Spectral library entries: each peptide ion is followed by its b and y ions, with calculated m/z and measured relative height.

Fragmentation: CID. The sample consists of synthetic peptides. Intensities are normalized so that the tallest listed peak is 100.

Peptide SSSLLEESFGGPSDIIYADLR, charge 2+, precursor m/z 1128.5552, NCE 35
403.230 6 = y3
474.267 11 = y4
488.271 1 = b5
610.320 1 = y11^2
617.314 3 = b6
637.330 36 = y5
638.830 4 = y12^2
712.364 1 = y13^2
746.357 5 = b7
750.414 18 = y6
755.880 2 = y14^2
820.402 2 = y15^2
833.389 9 = b8
863.499 8 = y7
884.923 4 = y16^2
941.465 6 = y17^2
978.525 8 = y8
980.457 7 = b9
998.007 9 = y18^2
1037.479 15 = b10
1041.523 5 = y19^2
1065.557 2 = y9
1085.039 9 = y20^2
1094.500 16 = b11
1162.610 55 = y10
1191.553 1 = b12
1219.632 66 = y11
1276.653 100 = y12
1278.585 4 = b13
1393.612 4 = b14
1423.722 39 = y13
1506.696 14 = b15
1510.754 34 = y14
1619.780 22 = b16
1639.796 11 = y15
1768.839 10 = y16
1782.843 12 = b17
1853.880 8 = b18
1881.923 4 = y17
1968.907 7 = b19

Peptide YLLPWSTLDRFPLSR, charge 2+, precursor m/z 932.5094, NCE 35
262.151 1 = y2
277.155 5 = b2
375.235 2 = y3
390.239 2 = b3
472.288 25 = y4
487.292 2 = b4
502.288 2 = y8^2
552.812 3 = y9^2
596.328 3 = y10^2
619.356 70 = y5
623.335 1 = b10^2
673.371 5 = b5
689.367 4 = y11^2
737.894 62 = y12^2
745.396 3 = b12^2
760.403 7 = b6
775.457 100 = y6
794.436 24 = y13^2
845.454 3 = b14^2
850.978 3 = y14^2
861.451 4 = b7
890.484 9 = y7
974.535 3 = b8
1003.568 6 = y8
1089.562 22 = b9
1104.616 2 = y9
1191.648 2 = y10
1245.663 13 = b10
1377.727 1 = y11
1392.731 11 = b11
1474.780 4 = y12
1489.784 1 = b12
1587.864 1 = y13
1602.868 4 = b13
1689.900 12 = b14

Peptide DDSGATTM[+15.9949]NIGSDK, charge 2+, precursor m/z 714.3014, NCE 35
231.061 2 = b2
262.140 6 = y2
318.093 3 = b3
349.172 11 = y3
375.115 3 = b4
406.193 54 = y4
441.205 1 = y8^2
446.152 24 = b5
491.729 3 = y9^2
519.277 12 = y5
527.248 2 = y10^2
547.199 22 = b6
555.758 5 = y11^2
599.274 56 = y12^2
633.320 24 = y6
648.247 9 = b7
656.788 4 = y13^2
780.356 30 = y7
795.283 10 = b8
881.403 58 = y8
909.325 5 = b9
982.451 100 = y9
1022.410 37 = b10
1053.488 15 = y10
1079.431 7 = b11
1110.510 16 = y11
1166.463 4 = b12
1197.542 2 = y12
1281.490 6 = b13

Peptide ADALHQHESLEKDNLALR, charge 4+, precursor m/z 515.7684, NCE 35
175.119 7 = y1
180.124 1 = y3^2
187.071 10 = b2
258.108 10 = b3
258.461 10 = b7^3
277.168 3 = y7^3
288.203 9 = y2
301.475 2 = b8^3
318.659 2 = b6^2
320.182 2 = y8^3
330.486 5 = b9^3
351.201 4 = y6^2
359.240 27 = y3
368.181 3 = b10^3
371.193 7 = b4
387.188 22 = b7^2
411.195 5 = b11^3
415.248 16 = y7^2
429.902 12 = y11^3
451.709 38 = b8^2
453.893 10 = b12^3
472.324 27 = y4
479.769 30 = y8^2
492.236 21 = b13^3
495.225 41 = b9^2
508.251 19 = b5
530.250 4 = b14^3
536.311 15 = y9^2
551.767 14 = b10^2
563.960 100 = y14^3
579.828 68 = y10^2
586.367 29 = y5
591.624 8 = b16^3
601.655 48 = y15^3
629.318 8 = b17^3
636.310 25 = b6
644.349 42 = y11^2
701.394 12 = y6
712.878 9 = y12^2
737.850 4 = b13^2
773.369 8 = b7
776.908 10 = y13^2
829.489 5 = y7
845.437 4 = y14^2
886.932 3 = b16^2
902.411 3 = b8
937.498 1 = y16^2
958.532 2 = y8
989.444 1 = b9
1158.648 1 = y10
1231.570 1 = b11
1287.690 1 = y11

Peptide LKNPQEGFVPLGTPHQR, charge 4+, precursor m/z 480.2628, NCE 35
147.417 1 = y3^3
152.092 1 = y2^2
175.119 1 = y1
178.618 1 = b3^2
213.450 1 = y5^3
220.622 1 = y3^2
227.145 1 = b4^2
232.458 1 = y6^3
242.186 5 = b2
269.148 4 = y4^2
270.152 1 = y7^3
291.174 5 = b5^2
302.503 27 = y8^3
319.672 1 = y5^2
335.526 4 = y9^3
348.183 2 = y6^2
355.695 9 = b6^2
356.229 9 = b3
384.206 4 = b7^2
384.549 4 = y10^3
403.556 1 = y11^3
404.725 2 = y7^2
440.236 2 = y3
446.570 2 = y12^3
453.251 100 = y8^2
453.282 100 = b4
457.740 9 = b8^2
489.256 2 = y13^3
502.785 14 = y9^2
507.274 17 = b9^2
521.607 8 = y14^3
537.289 6 = y4
539.291 1 = b15^3
555.801 1 = b10^2
576.320 4 = y10^2
581.341 3 = b5
581.977 1 = b16^3
602.320 17 = y16^3
604.830 18 = y11^2
612.343 1 = b11^2
638.337 1 = y5
640.854 2 = b12^2
669.352 12 = y12^2
691.377 1 = b13^2
695.358 5 = y6
710.383 2 = b6
733.381 1 = y13^2
739.904 1 = b14^2
767.405 1 = b7
781.907 1 = y14^2
808.433 1 = b15^2
808.442 1 = y7
838.929 1 = y15^2
905.495 2 = y8
914.473 5 = b8
1004.564 1 = y9
1013.541 4 = b9
1151.632 1 = y10

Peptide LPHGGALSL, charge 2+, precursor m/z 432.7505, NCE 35
132.102 16 = y1
203.116 1 = b4^2
211.144 2 = b2
219.134 67 = y2
231.627 1 = b5^2
267.145 1 = b6^2
323.687 3 = b7^2
332.218 4 = y3
348.203 6 = b3
367.203 34 = b8^2
376.208 3 = y8^2
403.255 1 = y4
405.224 2 = b4
460.277 1 = y5
462.246 1 = b5
517.298 3 = y6
533.283 13 = b6
646.367 100 = b7
654.357 3 = y7
733.399 68 = b8
751.410 7 = y8

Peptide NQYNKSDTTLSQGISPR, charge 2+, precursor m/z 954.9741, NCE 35
272.172 2 = y2
359.204 15 = y3
406.172 12 = b3
429.246 1 = y8^2
472.288 3 = y4
476.212 1 = b8^2
520.215 6 = b4
529.309 16 = y5
530.293 2 = y10^2
583.278 1 = b10^2
626.794 1 = b11^2
631.323 4 = y12^2
648.310 4 = b5
657.368 11 = y6
695.370 5 = y13^2
719.334 2 = b13^2
735.342 8 = b6
744.400 49 = y7
752.392 7 = y14^2
775.876 1 = b14^2
819.392 1 = b15^2
833.923 34 = y15^2
850.369 21 = b7
857.484 19 = y8
897.953 6 = y16^2
951.417 1 = b8
958.532 6 = y9
1052.464 2 = b9
1059.579 48 = y10
1165.548 10 = b10
1174.606 39 = y11
1252.580 3 = b11
1261.638 100 = y12
1380.639 7 = b12
1389.733 24 = y13
1437.661 1 = b13
1503.776 27 = y14
1550.745 15 = b14
1637.777 5 = b15
1666.839 10 = y15
1734.829 1 = b16

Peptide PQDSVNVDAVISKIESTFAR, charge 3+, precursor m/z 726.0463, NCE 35
226.119 16 = b2
246.156 2 = y2
247.640 1 = y4^2
291.156 1 = y5^2
341.146 29 = b3
393.224 6 = y3
412.219 2 = y7^2
428.178 12 = b4
476.267 14 = y8^2
494.272 10 = y4
519.783 18 = y9^2
527.246 9 = b5
576.325 22 = y10^2
581.304 40 = y5
625.859 14 = y11^2
641.289 15 = b6
661.377 54 = y12^2
677.354 9 = b13^2
710.347 65 = y6
718.891 23 = y13^2
733.896 2 = b14^2
740.357 11 = b7
768.425 18 = y14^2
798.417 8 = b15^2
823.431 100 = y7
825.446 90 = y15^2
841.933 2 = b16^2
855.384 23 = b8
874.981 38 = y16^2
892.457 4 = b17^2
918.497 90 = y17^2
926.421 20 = b9
951.526 25 = y8
965.991 2 = b18^2
1001.510 3 = b19^2
1025.490 24 = b10
1038.558 56 = y9
1040.039 62 = y19^2
1138.574 11 = b11
1151.642 26 = y10
1225.606 4 = b12
1250.710 4 = y11
1321.747 7 = y12
1353.701 4 = b13
1436.774 4 = y13
1535.843 1 = y14
1595.828 1 = b15
1649.886 1 = y15

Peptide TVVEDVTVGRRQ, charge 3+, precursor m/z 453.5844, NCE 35
147.076 1 = y1
201.123 7 = b2
230.143 1 = y3^2
258.654 1 = y4^2
300.192 1 = b3
303.178 1 = y2
308.188 1 = y5^2
358.712 1 = y6^2
408.246 1 = y7^2
429.234 1 = b4
459.279 1 = y3
465.759 1 = y8^2
516.300 1 = y4
530.281 7 = y9^2
544.261 1 = b5
579.815 100 = y10^2
606.838 1 = b11^2
615.369 1 = y5
629.349 1 = y11^2
643.330 1 = b6
716.416 1 = y6
744.377 1 = b7
815.485 1 = y7